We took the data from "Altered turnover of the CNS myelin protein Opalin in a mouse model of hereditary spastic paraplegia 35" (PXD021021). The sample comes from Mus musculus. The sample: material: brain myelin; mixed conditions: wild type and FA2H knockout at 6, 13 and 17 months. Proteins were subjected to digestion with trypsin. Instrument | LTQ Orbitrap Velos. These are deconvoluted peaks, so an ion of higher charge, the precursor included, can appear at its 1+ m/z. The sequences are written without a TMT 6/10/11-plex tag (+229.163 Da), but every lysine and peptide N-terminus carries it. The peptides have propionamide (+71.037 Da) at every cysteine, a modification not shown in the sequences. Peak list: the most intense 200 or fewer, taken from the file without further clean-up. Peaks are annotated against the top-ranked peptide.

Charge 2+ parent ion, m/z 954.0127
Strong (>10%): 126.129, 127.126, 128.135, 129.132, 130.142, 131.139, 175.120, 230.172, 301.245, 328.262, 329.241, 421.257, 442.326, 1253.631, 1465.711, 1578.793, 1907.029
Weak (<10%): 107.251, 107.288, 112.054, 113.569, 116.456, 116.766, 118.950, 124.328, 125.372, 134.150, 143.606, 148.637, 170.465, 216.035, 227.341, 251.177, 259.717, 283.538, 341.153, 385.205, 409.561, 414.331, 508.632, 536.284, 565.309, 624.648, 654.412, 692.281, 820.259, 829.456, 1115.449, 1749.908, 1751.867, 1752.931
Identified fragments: 175.120 (y(1)); 421.257 (y(3)); 536.284 (y(4)); 1253.631 (y(10)); 1465.711 (y(12)); 1578.793 (y(13)); 329.241 (b(1)); 442.326 (b(2)); 654.412 (b(4)); 301.245 (a(1)); 414.331 (a(2)); 1907.029 (prec); 230.172 (whole tag); 126.129 (reporter ion); 127.126 (reporter ion); 128.135 (reporter ion); 129.132 (reporter ion); 130.142 (reporter ion); 131.139 (reporter ion)
Putative peptide: VIPDCSLTLEDFVR
Reliability: highly likely, 90%
Modifications: only the fixed ones
Calculated monoisotopic mass: 1906.0073 Da
Mass error: +1.9 ppm
From protein: PHD finger protein 24 (Phf24, Q80TL4)
Order taken from the database: P3-D4, C5-E10, F12-V13